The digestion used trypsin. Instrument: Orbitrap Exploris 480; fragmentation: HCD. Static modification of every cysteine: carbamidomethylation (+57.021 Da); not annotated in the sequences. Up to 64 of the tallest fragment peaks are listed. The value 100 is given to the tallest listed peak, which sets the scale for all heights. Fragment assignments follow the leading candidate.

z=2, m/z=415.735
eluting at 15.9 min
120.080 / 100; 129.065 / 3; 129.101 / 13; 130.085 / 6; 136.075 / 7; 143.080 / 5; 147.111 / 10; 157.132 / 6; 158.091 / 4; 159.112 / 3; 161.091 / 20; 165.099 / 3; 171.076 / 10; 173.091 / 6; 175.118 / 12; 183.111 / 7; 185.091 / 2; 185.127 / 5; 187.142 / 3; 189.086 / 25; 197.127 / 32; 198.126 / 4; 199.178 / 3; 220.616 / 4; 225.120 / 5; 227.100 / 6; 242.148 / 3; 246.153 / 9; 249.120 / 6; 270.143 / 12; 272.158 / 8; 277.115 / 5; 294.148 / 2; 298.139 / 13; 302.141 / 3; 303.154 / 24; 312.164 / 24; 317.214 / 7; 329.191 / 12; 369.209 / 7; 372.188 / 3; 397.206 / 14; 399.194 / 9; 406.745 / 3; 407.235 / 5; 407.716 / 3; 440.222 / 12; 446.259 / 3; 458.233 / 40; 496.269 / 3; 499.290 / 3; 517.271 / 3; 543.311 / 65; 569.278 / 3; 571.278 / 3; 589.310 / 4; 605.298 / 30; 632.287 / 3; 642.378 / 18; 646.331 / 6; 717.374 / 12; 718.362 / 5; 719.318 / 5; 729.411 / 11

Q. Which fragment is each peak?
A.
147.111 y1
317.214 y3
446.259 y4
543.311 y5
272.158 y5^2+
642.378 y6
729.411 y7
189.086 b2
129.101 y1-H2O
130.085 y1-NH3
171.076 b2-H2O
270.143 b3-H2O
161.091 a2
298.139 int. PEA
397.206 int. VPEA

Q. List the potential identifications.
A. TSVPEAVK
Estimated probability: 99%

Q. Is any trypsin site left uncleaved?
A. No site was missed.

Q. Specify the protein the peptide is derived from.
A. THO complex subunit 7 homolog (thoc-7, Q9U3S3), residues 40 to 47.

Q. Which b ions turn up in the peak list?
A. b2.

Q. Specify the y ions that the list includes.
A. y1, y3, y4, y5, y6 and y7.